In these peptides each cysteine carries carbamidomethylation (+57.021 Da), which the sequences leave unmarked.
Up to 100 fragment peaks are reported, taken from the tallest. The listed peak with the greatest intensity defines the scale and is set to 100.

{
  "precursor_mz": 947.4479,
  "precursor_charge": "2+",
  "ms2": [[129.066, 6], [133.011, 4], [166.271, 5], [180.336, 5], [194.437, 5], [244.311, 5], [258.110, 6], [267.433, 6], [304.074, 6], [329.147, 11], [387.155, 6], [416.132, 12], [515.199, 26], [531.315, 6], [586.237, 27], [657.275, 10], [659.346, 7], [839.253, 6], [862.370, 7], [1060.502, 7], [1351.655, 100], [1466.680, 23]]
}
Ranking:
1) GAEAVDPEDMSLVELYR | 90%
Mods: none
Molecular formula: C81H128N20O30S
Monoisotopic mass: 1892.8826 Da
Mass error: -0.7 ppm
Explained intensity: 49%
Bond coverage: 5 of 16
Measured neutral mass: 1892.881 Da
Stretches of unproven order: G1-A2, P7-R17
Explained peaks: {"b2": 129.066, "b3": 258.110, "b4": 329.147, "y11": 1351.655, "y12": 1466.680}

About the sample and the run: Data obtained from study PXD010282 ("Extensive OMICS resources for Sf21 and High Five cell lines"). Species listed for the study: Spodoptera frugiperda and Trichoplusia ni. Proteolysis was carried out with trypsin. Fragment peaks have been charge-reduced to 1+ wherever their charge could be determined.